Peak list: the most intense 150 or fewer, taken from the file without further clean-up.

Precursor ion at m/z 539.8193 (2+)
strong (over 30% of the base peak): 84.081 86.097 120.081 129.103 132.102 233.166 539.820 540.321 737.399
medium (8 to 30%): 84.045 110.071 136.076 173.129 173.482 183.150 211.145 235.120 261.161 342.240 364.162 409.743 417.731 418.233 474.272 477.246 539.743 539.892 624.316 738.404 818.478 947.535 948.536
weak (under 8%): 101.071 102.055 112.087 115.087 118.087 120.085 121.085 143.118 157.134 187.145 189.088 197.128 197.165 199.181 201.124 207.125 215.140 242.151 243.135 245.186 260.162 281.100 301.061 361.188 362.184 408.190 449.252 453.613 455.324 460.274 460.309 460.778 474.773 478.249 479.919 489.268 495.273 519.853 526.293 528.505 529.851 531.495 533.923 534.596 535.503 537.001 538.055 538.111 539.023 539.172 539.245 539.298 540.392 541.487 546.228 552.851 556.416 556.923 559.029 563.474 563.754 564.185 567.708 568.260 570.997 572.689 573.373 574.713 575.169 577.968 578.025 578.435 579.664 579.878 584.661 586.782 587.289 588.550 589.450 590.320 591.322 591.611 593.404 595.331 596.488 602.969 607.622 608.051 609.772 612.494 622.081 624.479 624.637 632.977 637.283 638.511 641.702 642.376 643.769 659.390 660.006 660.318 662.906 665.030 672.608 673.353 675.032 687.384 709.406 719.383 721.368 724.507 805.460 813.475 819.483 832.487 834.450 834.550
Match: FLPHELPLL (very strong, 99%)
Formula: C54H83N11O12; Calculated mass: 1077.6223 Da; Mass error: +1.6 ppm; Bond coverage: 6 of 8; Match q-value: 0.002; Protein match: DNA polymerase theta (POLQ, O75417); Protein's organism: Homo sapiens; Order taken from the database: F1-L2, P3-H4
Identified fragments: 86.097 L/I immonium, 539.820 prec^2, 120.081 F immonium, 540.321 prec^2 isotope, 132.102 y1, 737.399 b6, 233.166 a2, 947.535 b8, 235.120 internal PH, 818.478 y7, 474.272 b8^2, 110.071 H immonium, 417.731 b7^2, 364.162 internal PHE, 477.246 internal LPHE, 261.161 b2, 342.240 y3, 84.045 E-H2O immonium, 738.404 b6 isotope, 418.233 b7^2 isotope, 948.536 b8 isotope, 409.743 y7^2, 211.145 internal LP, 624.316 b5, 183.150 internal LP-CO, 687.384 internal PHELPL, 102.055 E immonium, 474.773 b8^2 isotope, 819.483 y7 isotope, 495.273 b4, 709.406 a6, 243.135 internal EL, 834.450 b7, 245.186 y2, 215.140 internal EL-CO, 478.249 internal LPHE isotope, 719.383 b6-H2O, 121.085 F immonium isotope, 207.125 internal PH-CO, 455.324 y4

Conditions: Sample species: Homo sapiens. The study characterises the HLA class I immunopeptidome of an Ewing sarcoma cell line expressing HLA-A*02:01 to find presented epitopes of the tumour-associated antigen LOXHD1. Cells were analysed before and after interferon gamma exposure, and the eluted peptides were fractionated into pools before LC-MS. Recorded for this sample: run type: fraction series; strain: SK-N-MC expressing HLA-A*02:01; material: cells; health: Ewing sarcoma; treatment: interferon gamma; dose: 100 IU/mL; time: 24 h; extract: HLA class I peptides (bb7.2 immunoprecipitation); fraction: 7. Which protease was used? None; the peptides were measured undigested. For these measurements the instrument was Orbitrap Fusion and fragmentation was done by HCD.